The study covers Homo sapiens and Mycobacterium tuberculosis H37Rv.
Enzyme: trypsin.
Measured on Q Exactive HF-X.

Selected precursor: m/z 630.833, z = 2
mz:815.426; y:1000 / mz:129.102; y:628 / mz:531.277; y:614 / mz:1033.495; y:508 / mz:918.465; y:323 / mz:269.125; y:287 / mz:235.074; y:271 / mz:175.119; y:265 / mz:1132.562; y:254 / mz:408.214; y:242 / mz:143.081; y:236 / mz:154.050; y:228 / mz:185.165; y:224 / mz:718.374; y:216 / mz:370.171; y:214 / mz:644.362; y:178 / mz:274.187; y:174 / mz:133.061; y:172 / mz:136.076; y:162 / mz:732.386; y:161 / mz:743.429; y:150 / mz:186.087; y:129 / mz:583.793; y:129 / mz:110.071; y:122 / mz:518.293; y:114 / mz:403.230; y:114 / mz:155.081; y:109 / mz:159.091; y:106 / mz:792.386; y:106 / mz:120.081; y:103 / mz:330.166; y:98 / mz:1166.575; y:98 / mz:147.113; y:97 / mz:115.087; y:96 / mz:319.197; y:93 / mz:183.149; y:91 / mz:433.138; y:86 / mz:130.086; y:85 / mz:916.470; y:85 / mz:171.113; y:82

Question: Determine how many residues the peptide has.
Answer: A total of 10 residues.

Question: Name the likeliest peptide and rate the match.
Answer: KVDWVDEITR, near certain

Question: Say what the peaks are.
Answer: 1033.50: y8, 918.47: y7, 175.12: y1, 1132.56: y9, 732.39: y6, 518.29: y4, 159.09: imm(W)